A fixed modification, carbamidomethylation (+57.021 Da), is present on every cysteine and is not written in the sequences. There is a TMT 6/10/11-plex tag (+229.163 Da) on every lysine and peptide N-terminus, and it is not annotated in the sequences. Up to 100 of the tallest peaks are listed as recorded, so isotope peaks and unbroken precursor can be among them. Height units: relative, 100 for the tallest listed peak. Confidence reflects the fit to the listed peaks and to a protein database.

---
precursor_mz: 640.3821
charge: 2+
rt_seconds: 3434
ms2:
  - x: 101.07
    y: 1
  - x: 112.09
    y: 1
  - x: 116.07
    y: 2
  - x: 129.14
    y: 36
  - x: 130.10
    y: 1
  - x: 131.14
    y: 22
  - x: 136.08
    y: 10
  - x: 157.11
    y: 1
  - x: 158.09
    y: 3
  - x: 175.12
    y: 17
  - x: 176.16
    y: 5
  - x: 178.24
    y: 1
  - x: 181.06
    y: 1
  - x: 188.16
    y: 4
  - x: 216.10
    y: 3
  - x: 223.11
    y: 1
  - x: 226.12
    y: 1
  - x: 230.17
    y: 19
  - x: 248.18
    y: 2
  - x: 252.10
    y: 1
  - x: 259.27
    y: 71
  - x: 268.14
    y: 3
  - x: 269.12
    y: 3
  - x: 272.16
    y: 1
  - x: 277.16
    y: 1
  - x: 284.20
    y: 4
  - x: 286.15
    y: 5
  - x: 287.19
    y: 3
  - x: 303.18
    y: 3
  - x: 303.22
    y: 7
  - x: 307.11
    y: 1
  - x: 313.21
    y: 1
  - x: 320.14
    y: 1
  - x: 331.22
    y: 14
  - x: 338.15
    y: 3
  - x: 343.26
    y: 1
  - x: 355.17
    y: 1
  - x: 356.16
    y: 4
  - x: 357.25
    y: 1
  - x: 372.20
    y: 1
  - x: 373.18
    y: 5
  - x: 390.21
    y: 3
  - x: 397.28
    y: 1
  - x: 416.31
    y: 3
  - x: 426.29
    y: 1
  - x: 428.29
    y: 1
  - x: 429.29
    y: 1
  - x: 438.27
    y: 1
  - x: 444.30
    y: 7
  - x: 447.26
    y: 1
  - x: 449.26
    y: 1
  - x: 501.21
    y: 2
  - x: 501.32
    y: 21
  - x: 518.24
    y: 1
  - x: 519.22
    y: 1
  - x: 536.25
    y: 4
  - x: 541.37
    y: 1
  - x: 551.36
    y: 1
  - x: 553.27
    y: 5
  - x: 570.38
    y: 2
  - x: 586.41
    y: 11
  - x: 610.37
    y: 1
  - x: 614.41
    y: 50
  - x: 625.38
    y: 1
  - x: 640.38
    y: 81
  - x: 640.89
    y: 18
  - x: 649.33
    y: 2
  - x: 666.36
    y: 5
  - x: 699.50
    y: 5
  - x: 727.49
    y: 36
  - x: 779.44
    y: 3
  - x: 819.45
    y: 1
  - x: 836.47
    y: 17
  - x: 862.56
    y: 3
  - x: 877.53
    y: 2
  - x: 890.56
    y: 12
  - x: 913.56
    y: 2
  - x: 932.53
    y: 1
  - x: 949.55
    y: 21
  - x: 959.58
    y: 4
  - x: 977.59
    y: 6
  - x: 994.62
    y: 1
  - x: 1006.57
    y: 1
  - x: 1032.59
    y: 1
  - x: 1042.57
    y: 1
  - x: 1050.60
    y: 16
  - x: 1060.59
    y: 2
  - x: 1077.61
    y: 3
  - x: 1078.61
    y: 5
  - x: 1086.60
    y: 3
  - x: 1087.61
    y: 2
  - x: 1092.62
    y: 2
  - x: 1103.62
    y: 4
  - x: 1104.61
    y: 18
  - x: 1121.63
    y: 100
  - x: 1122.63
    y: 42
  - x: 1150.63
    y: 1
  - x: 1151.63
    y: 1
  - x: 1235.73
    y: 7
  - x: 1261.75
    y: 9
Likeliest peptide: TLGLIYSQR, confident
Mods: only the fixed ones; Formula: C55[13C]4H99N14[15N]O16; Calculated monoisotopic mass: 1278.7499 Da; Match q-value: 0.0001; Protein: Adenylosuccinate lyase (purB, P12047); Location: 348-356; Measured neutral mass: 1278.750 Da
Peak assignments: 101.07 [Q immonium], 112.09 [R-17 immonium], 129.14 [reporter ion], 131.14 [reporter ion], 136.08 [Y immonium], 157.11 [y1-18], 158.09 [y1-17], 175.12 [y1], 216.10 [int SQ], 230.17 [intact tag], 277.16 [int IY], 284.20 [int LGL], 286.15 [y2-17], 303.18 [y2], 303.22 [a1], 331.22 [b1], 372.20 [y3-18], 373.18 [y3-17], 390.21 [y3], 397.28 [int LGLI], 416.31 [a2], 426.29 [b2-18], 444.30 [b2], 447.26 [int GLIY], 501.32 [b3], 536.25 [y4-17], 553.27 [y4], 586.41 [a4], 614.41 [b4], 640.38 [prec(2+)], 640.89 [prec(2+) iso1], 649.33 [y5-17], 666.36 [y5], 699.50 [a5], 727.49 [b5], 779.44 [y6], 819.45 [y7-17], 836.47 [y7], 862.56 [a6], 890.56 [b6], 932.53 [y8-17], 949.55 [y8], 959.58 [b7-18], 977.59 [b7]

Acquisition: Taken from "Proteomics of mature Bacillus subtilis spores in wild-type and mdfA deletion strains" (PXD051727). The sample comes from Bacillus subtilis PY79. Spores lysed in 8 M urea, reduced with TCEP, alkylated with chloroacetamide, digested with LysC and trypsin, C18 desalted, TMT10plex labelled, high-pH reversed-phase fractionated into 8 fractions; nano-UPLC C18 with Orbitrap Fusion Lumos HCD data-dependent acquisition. Conditions of this sample: strain: PY79; material: mature spores; extract: high pH reversed-phase peptide fraction; fraction: 6. The enzyme used for digestion was trypsin.